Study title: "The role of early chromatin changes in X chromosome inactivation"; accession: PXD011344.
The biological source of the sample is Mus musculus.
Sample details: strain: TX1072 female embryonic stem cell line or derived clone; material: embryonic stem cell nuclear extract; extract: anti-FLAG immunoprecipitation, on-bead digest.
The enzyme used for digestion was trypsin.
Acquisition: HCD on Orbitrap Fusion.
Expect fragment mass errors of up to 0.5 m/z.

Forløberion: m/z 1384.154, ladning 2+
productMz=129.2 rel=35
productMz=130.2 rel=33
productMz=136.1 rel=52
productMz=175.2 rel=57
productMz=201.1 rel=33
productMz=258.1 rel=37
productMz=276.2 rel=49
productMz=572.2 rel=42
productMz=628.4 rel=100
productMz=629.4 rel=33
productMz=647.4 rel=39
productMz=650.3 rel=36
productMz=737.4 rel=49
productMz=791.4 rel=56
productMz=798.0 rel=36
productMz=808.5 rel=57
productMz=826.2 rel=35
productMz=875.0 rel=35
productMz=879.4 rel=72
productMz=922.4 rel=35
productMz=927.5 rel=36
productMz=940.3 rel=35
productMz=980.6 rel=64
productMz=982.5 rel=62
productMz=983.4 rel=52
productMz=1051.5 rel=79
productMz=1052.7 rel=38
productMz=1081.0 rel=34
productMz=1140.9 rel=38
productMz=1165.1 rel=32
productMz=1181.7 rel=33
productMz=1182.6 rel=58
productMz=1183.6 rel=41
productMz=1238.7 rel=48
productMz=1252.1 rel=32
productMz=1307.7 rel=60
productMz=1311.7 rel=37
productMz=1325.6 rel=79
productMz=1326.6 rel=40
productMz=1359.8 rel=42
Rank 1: EKLCYVALDFEQEM(ox)ATAASSSSLEK selected as M+1
Chance of being right: 85%
Molecular formula: C118H188N28O44S2
Calculated monoisotopic mass: 2765.2776 Da
Bond coverage: 9 of 24
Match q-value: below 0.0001
Residues whose order the peaks leave open: E1-K2, L3-F10, Q12-M14, A15-T16, S20-L23, E24-K25
Fragment assignments: 1051.5 y11, 879.4 y9, 980.6 y10 or y18++, 1182.6 b10, 808.5 y8, 136.1 imm Y, 737.4 y7, 276.2 y2, 1183.6 b10 13C, 1052.7 y11 13C, 1311.7 b11, 258.1 b2, 650.3 y6, 129.2 y1-H2O